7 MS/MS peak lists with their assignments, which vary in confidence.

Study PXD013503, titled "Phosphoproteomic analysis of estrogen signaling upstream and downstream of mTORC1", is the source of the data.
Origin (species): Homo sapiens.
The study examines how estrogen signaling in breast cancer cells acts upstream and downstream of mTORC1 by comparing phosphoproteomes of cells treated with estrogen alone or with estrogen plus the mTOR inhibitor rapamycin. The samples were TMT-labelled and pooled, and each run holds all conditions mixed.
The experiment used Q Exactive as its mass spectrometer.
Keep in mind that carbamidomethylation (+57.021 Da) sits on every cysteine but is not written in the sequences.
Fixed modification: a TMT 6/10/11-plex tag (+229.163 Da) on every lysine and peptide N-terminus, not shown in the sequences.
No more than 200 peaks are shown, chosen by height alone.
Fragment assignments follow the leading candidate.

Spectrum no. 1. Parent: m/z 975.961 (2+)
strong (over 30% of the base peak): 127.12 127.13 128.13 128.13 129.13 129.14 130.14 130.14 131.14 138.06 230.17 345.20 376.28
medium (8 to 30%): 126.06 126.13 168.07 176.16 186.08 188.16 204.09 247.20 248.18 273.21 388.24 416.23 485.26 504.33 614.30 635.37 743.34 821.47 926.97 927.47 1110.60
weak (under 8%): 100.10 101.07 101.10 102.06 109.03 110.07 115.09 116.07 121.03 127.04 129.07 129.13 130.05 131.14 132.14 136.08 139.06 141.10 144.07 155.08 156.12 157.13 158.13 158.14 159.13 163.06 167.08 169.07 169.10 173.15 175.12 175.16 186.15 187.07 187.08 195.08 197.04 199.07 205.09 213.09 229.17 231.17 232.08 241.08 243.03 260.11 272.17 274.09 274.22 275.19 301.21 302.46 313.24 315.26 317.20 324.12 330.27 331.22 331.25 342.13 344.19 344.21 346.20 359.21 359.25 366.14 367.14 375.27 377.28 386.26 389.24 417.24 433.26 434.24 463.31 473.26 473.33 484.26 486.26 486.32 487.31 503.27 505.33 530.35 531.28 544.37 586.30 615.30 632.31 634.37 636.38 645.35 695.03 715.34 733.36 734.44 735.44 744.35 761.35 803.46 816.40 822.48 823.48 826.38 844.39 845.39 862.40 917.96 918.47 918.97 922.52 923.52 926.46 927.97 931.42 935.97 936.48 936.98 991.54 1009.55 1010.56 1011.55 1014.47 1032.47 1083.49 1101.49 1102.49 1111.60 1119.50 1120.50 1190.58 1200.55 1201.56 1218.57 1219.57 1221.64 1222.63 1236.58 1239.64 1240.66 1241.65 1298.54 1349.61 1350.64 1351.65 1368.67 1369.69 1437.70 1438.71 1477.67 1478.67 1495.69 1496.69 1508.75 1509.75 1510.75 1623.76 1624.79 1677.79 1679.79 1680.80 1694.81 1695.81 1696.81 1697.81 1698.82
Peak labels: 230.17 = cleaved tag; 130.14 = tag reporter; 128.13 = tag reporter; 130.14 = tag reporter; 129.14 = tag reporter; 127.12 = tag reporter; 129.13 = tag reporter; 345.20 = b(1); 131.14 = tag reporter; 376.28 = y(1); 127.13 = tag reporter; 128.13 = tag reporter; 126.13 = tag reporter; 635.37 = y(3); 926.97 = p-98^2; 485.26 = b(3)-98; 927.47 = p-98^2 M+1; 504.33 = y(2); 416.23 = b(2); 388.24 = a(2); 614.30 = b(4)-98; 743.34 = b(5)-98; 1110.60 = y(8); 821.47 = y(5); 636.38 = y(3) M+1; 927.97 = p-98^2 M+2; 231.17 = cleaved tag M+1; 377.28 = y(1) M+1; 487.31 = y(2)-17; 1239.64 = y(9); 1218.57 = b(10)-98; 1009.55 = y(7); 734.44 = y(4); 102.06 = imm E; 1508.75 = y(12)-98; 346.20 = b(1) M+1; 822.48 = y(5) M+1; 1437.70 = y(11)-98; 1111.60 = y(8) M+1; 505.33 = y(2) M+1; 1119.50 = b(9)-98; 922.52 = y(6); 844.39 = b(6)-98; 486.26 = b(3)-98 M+1; 1219.57 = b(10)-98 M+1; 931.42 = b(7)-98; 1509.75 = y(12)-98 M+1; 1032.47 = b(8)-98; 1350.64 = b(11)-98 M+1; 1438.71 = y(11)-98 M+1; 1477.67 = b(12)-98; 1010.56 = y(7) M+1; 744.35 = b(5)-98 M+1; 132.14 = tag reporter M+1; 1349.61 = b(11)-98; 131.14 = tag reporter; 417.24 = b(2) M+1; 1478.67 = b(12)-98 M+1; 486.32 = y(2)-18; 735.44 = y(4) M+1; 129.13 = tag reporter; 317.20 = a(1); 615.30 = b(4)-98 M+1; 1368.67 = y(10); 389.24 = a(2) M+1; 923.52 = y(6) M+1; 359.25 = y(1)-17; 1120.50 = b(9)-98 M+1; 845.39 = b(6)-98 M+1; 1240.66 = y(9) M+1; 101.07 = imm Q; 1510.75 = y(12)-98 M+2; 991.54 = y(7)-18; 1011.55 = y(7) M+2; 803.46 = y(5)-18; 1222.63 = y(9)-18 M+1; 1298.54 = b(10)-18; 260.11 = internal MQ; 823.48 = y(5) M+2; 1221.64 = y(9)-18; 1351.65 = b(11)-98 M+2; 1241.65 = y(9) M+2
Candidates, best first:
1. DAS[Phospho]EETSTSVMQK (prob. 85%)
2. DASEET[Phospho]STSVMQK (prob. 10%)
Protein match: Nonsense-mediated mRNA decay factor SMG9 (SMG9, Q9H0W8); Position in protein: 51-63; Protein's organism: Homo sapiens

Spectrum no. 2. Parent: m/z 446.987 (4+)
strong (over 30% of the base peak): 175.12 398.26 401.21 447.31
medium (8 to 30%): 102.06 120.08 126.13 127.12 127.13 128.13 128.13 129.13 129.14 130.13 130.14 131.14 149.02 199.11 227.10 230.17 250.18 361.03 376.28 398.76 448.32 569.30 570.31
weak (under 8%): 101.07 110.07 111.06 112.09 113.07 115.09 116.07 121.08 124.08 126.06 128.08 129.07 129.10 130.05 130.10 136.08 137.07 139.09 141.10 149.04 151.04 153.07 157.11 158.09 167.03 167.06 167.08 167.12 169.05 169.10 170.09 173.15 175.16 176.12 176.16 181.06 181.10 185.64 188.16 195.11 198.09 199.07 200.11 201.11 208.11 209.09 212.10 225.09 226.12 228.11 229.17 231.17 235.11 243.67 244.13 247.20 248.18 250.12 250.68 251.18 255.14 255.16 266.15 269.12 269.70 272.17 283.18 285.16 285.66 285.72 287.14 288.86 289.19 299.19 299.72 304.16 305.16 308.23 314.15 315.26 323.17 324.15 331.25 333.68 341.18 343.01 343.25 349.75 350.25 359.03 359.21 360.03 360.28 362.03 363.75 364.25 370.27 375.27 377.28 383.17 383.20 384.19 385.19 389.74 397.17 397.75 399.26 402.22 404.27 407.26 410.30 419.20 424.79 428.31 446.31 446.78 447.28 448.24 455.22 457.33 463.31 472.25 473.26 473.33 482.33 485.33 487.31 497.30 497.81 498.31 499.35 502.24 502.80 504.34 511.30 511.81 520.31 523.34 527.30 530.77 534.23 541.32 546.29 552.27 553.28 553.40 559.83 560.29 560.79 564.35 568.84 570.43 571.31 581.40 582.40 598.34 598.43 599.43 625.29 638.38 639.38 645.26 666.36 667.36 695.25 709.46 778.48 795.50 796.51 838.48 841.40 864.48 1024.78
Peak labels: 175.12 = y(1); 401.21 = y(3); 398.26 = b(5)-98^2; 230.17 = cleaved tag; 569.30 = y(5); 128.13 = tag reporter; 127.13 = tag reporter; 131.14 = tag reporter; 250.18 = b(2)^2; 129.14 = tag reporter; 130.14 = tag reporter; 128.13 = tag reporter; 130.13 = tag reporter; 126.13 = tag reporter; 227.10 = internal PE; 127.12 = tag reporter; 129.13 = tag reporter; 398.76 = b(5)-98^2 M+1; 199.11 = internal PE-28; 102.06 = imm E; 570.31 = y(5) M+1; 472.25 = y(4); 141.10 = internal PA-28; 666.36 = y(6); 384.19 = y(3)-17; 402.22 = y(3) M+1; 304.16 = y(2); 169.10 = internal PA; 101.07 = imm Q; 363.75 = b(4)^2; 511.30 = b(7)-98^2; 112.09 = imm R-17; 324.15 = internal PEP; 482.33 = b(2)-17; 333.68 = y(6)^2; 158.09 = y(1)-17; 266.15 = internal PPA; 201.11 = y(3)^2; 795.50 = b(5)-98; 511.81 = b(7)-98^2 M+1; 250.68 = b(2)^2 M+1; 581.40 = b(3)-17; 195.11 = internal PP; 560.29 = b(7)^2; 299.72 = b(3)^2; 598.43 = b(3); 343.25 = b(1); 559.83 = b(8)-98^2; 667.36 = y(6) M+1; 399.26 = b(5)-98^2 M+2; 176.12 = y(1) M+1; 796.51 = b(5)-98 M+1; 315.26 = a(1); 383.20 = y(3)-18; 473.26 = y(4) M+1; 560.79 = b(7)^2 M+1; 499.35 = b(2); 167.12 = internal PP-28; 571.31 = y(5) M+2; 285.16 = y(5)^2; 231.17 = cleaved tag M+1; 287.14 = y(2)-17; 709.46 = b(4)-17; 570.43 = a(3); 582.40 = b(3)-17 M+1; 385.19 = y(3)-17 M+1; 209.09 = internal PE-18; 157.11 = y(1)-18; 599.43 = b(3) M+1; 305.16 = y(2) M+1; 228.11 = internal PE M+1; 552.27 = y(5)-17; 251.18 = b(2)^2 M+2; 364.25 = b(4)^2 M+1; 200.11 = internal PE-28 M+1; 455.22 = y(4)-17
Candidates, best first:
1. LRVQS[Phospho]PEPPAPER (prob. 99%)
Protein match: Protein scribble homolog (SCRIB, Q14160); Position in protein: 1471-1483; Protein's organism: Homo sapiens

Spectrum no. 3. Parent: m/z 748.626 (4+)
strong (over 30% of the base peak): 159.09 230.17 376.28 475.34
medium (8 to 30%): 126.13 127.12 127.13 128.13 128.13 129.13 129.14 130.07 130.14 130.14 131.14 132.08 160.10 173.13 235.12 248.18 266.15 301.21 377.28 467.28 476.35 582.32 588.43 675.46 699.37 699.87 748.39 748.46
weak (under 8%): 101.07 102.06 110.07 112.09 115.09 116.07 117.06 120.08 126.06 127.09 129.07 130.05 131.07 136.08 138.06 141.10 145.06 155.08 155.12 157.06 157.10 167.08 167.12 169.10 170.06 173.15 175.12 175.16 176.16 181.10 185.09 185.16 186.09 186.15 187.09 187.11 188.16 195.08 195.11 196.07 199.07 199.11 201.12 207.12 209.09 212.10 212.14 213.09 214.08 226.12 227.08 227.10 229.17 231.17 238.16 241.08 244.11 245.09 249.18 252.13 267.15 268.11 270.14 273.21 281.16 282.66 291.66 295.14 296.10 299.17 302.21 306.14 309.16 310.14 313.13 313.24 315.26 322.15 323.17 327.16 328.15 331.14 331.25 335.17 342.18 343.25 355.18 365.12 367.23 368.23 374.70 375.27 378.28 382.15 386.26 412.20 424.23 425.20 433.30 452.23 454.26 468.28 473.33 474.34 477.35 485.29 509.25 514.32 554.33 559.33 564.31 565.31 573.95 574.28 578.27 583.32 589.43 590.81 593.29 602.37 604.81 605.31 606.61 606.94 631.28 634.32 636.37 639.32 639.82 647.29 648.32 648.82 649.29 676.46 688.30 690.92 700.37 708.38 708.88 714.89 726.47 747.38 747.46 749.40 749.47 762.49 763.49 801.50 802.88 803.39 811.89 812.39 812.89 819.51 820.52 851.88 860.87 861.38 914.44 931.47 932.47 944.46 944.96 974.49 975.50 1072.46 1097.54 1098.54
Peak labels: none
Candidates, best first: not identified

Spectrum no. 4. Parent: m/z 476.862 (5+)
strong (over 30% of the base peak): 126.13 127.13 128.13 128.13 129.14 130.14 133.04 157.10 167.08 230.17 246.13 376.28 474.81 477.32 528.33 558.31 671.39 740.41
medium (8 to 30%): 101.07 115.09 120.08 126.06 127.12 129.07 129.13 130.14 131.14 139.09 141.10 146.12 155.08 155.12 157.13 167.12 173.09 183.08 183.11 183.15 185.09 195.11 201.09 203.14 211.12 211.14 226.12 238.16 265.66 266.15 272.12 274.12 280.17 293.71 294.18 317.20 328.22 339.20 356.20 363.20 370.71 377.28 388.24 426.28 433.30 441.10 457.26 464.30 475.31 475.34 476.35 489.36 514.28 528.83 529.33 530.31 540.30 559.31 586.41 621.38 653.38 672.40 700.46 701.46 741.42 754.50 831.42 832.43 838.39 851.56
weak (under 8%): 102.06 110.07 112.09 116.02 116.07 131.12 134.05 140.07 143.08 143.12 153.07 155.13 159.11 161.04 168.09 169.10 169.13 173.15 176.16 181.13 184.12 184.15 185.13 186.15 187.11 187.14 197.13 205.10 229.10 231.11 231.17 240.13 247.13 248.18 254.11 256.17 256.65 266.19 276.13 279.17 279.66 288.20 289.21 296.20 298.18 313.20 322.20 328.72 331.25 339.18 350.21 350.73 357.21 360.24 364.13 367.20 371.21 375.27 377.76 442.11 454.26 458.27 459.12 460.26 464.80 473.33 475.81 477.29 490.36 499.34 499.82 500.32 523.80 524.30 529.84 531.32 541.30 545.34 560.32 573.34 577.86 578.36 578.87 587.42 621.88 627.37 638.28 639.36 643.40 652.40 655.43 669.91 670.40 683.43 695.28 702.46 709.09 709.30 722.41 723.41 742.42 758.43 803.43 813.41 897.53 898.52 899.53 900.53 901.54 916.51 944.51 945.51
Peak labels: 376.28 = y(1); 558.31 = b(4)-98; 230.17 = cleaved tag; 133.04 = imm C(cam); 528.33 = y(8)^2; 127.13 = tag reporter; 128.13 = tag reporter; 671.39 = b(5)-98; 130.14 = tag reporter; 128.13 = tag reporter; 129.14 = tag reporter; 126.13 = tag reporter; 131.14 = tag reporter; 129.13 = tag reporter; 559.31 = b(4)-98 M+1; 130.14 = tag reporter; 127.12 = tag reporter; 700.46 = y(4); 317.20 = b(1); 831.42 = b(6)-98; 528.83 = y(8)^2 M+1; 101.07 = imm Q; 388.24 = b(2); 356.20 = internal GAAR; 280.17 = internal LPS-18; 377.28 = y(1) M+1; 464.30 = y(6)^2; 672.40 = b(5)-98 M+1; 701.46 = y(4) M+1; 832.43 = b(6)-98 M+1; 621.38 = y(10)^2; 529.33 = y(8)^2 M+2; 944.51 = b(7)-98; 360.24 = a(2); 560.32 = b(4)-98 M+2; 464.80 = y(6)^2 M+1; 577.86 = y(9)^2; 231.17 = cleaved tag M+1; 945.51 = b(7)-98 M+1; 298.18 = internal LPS; 669.91 = y(11)^2; 350.73 = y(4)^2; 621.88 = y(10)^2 M+1; 578.87 = y(9)^2 M+2; 578.36 = y(9)^2 M+1; 112.09 = imm R-17; 702.46 = y(4) M+2; 134.05 = imm C(cam) M+1; 670.40 = y(11)^2 M+1; 357.21 = internal GAAR M+1; 499.82 = y(7)^2; 683.43 = y(4)-17; 529.84 = y(8)^2 M+3; 638.28 = b(4)-18
Candidates, best first:
1. SAS[Phospho]TLCLPSVGAARPQVK (prob. 80%)
2. SAST[Phospho]LCLPSVGAARPQVK (prob. 20%)

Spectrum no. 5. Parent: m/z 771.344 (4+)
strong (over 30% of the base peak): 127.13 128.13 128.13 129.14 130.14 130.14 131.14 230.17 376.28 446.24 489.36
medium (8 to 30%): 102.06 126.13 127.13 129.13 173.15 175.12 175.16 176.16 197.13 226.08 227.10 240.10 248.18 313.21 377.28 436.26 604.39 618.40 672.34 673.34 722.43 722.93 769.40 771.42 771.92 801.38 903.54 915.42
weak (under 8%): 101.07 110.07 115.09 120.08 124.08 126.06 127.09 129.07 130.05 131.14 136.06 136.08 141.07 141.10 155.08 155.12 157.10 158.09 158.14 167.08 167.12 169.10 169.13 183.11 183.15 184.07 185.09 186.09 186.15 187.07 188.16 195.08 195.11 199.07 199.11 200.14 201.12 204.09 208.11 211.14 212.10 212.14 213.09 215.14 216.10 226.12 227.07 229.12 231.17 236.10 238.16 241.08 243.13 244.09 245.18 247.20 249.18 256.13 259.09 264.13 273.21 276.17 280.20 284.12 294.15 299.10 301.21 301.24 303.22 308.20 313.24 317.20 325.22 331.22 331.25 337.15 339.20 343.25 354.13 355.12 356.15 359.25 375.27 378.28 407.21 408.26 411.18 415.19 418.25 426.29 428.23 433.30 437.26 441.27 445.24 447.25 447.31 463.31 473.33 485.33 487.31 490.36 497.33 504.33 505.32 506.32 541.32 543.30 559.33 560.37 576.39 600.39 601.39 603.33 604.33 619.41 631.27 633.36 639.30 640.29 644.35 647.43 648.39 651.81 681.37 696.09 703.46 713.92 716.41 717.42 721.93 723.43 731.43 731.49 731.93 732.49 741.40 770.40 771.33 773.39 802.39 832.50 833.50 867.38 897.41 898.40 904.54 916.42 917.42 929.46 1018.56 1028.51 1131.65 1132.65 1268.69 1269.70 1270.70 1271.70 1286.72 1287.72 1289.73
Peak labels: none
Candidates, best first: unknown

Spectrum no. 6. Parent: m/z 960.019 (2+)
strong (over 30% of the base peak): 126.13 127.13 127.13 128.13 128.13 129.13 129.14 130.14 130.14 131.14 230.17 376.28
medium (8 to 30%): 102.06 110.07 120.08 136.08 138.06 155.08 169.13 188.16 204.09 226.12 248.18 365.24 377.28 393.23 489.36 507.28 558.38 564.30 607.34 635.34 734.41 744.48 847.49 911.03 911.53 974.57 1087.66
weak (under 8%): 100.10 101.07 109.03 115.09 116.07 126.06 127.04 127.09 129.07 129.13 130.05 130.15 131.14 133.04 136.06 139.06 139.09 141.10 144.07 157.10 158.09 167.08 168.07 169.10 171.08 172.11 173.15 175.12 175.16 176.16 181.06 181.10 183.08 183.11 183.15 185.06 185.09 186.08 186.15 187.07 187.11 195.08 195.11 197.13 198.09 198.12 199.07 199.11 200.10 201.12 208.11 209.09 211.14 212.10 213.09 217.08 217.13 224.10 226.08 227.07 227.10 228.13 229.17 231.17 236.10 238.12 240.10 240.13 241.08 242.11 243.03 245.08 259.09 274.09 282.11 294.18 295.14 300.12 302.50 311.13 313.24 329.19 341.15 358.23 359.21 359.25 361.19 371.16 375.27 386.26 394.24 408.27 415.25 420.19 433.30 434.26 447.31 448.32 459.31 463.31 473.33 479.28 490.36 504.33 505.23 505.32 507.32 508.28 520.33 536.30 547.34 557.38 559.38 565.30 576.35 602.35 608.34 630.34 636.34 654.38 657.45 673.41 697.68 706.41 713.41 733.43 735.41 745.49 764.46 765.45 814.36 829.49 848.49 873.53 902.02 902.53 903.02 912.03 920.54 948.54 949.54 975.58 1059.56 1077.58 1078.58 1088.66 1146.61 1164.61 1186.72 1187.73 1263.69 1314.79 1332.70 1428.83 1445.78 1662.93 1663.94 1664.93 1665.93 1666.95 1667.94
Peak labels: 230.17 = cleaved tag; 128.13 = tag reporter; 127.13 = tag reporter; 376.28 = y(1); 131.14 = tag reporter; 128.13 = tag reporter; 129.14 = tag reporter; 130.14 = tag reporter; 130.14 = tag reporter; 129.13 = tag reporter; 127.13 = tag reporter; 126.13 = tag reporter; 635.34 = b(4); 911.03 = p-98^2; 734.41 = b(5); 911.53 = p-98^2 M+1; 393.23 = b(1); 136.08 = imm Y; 489.36 = y(2); 744.48 = y(5)-98; 847.49 = b(6); 558.38 = y(3)-98; 507.28 = b(2); 607.34 = a(4); 1087.66 = y(8)-98; 564.30 = b(3); 377.28 = y(1) M+1; 365.24 = a(1); 974.57 = y(7)-98; 102.06 = imm E; 231.17 = cleaved tag M+1; 636.34 = b(4) M+1; 873.53 = y(6)-98; 1186.72 = y(9)-98; 912.03 = p-98^2 M+2; 1088.66 = y(8)-98 M+1; 735.41 = b(5) M+1; 1077.58 = b(8); 657.45 = y(4)-98; 975.58 = y(7)-98 M+1; 848.49 = b(6) M+1; 1428.83 = y(12)-98; 706.41 = a(5); 745.49 = y(5)-98 M+1; 948.54 = b(7); 1164.61 = b(9); 920.54 = a(7); 1332.70 = b(11)-98; 131.14 = tag reporter; 479.28 = a(2); 1059.56 = b(8)-18; 508.28 = b(2) M+1; 559.38 = y(3)-98 M+1; 1314.79 = y(11)-98; 490.36 = y(2) M+1; 1146.61 = b(9)-18; 1078.58 = b(8) M+1; 1187.73 = y(9)-98 M+1; 949.54 = b(7) M+1; 608.34 = a(4) M+1; 130.15 = tag reporter; 1263.69 = b(10); 1445.78 = b(12)-98; 536.30 = a(3); 228.13 = internal GAV; 359.25 = y(1)-17; 394.24 = b(1) M+1; 129.13 = tag reporter; 565.30 = b(3) M+1
Candidates, best first:
1. YNGAVLTESVS[Phospho]LK (prob. 99%)
Protein match: Protein sidekick-1 (SDK1, Q7Z5N4); Position in protein: 2105-2117; Protein's organism: Homo sapiens

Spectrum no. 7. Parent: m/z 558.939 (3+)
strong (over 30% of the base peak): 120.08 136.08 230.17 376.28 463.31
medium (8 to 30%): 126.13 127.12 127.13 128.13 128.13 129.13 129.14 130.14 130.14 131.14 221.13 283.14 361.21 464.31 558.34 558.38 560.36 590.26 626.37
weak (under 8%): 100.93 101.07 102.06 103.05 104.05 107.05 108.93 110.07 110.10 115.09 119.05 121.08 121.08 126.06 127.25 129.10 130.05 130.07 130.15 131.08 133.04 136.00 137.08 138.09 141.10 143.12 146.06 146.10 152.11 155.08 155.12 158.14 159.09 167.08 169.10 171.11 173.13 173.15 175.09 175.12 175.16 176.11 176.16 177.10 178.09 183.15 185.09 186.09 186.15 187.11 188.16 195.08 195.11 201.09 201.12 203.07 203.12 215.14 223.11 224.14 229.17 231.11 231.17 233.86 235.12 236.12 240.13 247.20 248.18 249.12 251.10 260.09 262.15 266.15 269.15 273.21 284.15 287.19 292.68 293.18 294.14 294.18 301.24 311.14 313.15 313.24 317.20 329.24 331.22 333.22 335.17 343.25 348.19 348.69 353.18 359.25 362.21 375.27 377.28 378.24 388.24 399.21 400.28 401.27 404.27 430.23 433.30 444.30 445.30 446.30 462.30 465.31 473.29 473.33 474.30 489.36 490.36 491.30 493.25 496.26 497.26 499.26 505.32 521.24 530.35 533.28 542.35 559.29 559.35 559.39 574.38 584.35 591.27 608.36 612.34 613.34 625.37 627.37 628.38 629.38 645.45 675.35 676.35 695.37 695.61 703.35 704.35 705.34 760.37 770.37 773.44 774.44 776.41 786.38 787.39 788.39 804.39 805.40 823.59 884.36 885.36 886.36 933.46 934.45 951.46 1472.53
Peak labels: 120.08 = imm F; 136.08 = imm Y; 463.31 = y(2); 376.28 = y(1); 230.17 = cleaved tag; 128.13 = tag reporter; 626.37 = y(3); 129.14 = tag reporter; 127.13 = tag reporter; 130.14 = tag reporter; 130.14 = tag reporter; 128.13 = tag reporter; 129.13 = tag reporter; 131.14 = tag reporter; 127.12 = tag reporter; 126.13 = tag reporter; 590.26 = b(3)-98; 464.31 = y(2) M+1; 361.21 = b(1); 283.14 = internal FY-28; 221.13 = internal TF-28; 121.08 = imm F M+1; 703.35 = b(4)-98; 627.37 = y(3) M+1; 137.08 = imm Y M+1; 804.39 = b(5)-98; 377.28 = y(1) M+1; 884.36 = b(5)-18; 773.44 = y(4); 521.24 = b(2); 445.30 = y(2)-18; 333.22 = a(1); 591.27 = b(3)-98 M+1; 223.11 = internal YS-28; 774.44 = y(4) M+1; 231.17 = cleaved tag M+1; 608.36 = y(3)-18; 704.35 = b(4)-98 M+1; 251.10 = internal YS; 805.40 = b(5)-98 M+1; 628.38 = y(3) M+2; 885.36 = b(5)-18 M+1; 249.12 = internal TF; 311.14 = internal FY; 284.15 = internal FY-28 M+1; 130.15 = tag reporter; 493.25 = a(2); 362.21 = internal LTF; 231.11 = internal TF-18; 215.14 = internal LT; 705.34 = b(4)-98 M+2; 951.46 = b(6)-98; 446.30 = y(2)-18 M+1; 359.25 = y(1)-17; 629.38 = y(3) M+3; 465.31 = y(2) M+2; 104.05 = imm M; 886.36 = b(5)-18 M+2; 133.04 = imm C(cam)
Candidates, best first:
1. MCS[Phospho]LTFYSK (prob. 98%)
Protein match: Zinc finger protein 384 (ZNF384, Q8TF68); Position in protein: 232-240; Protein's organism: Homo sapiens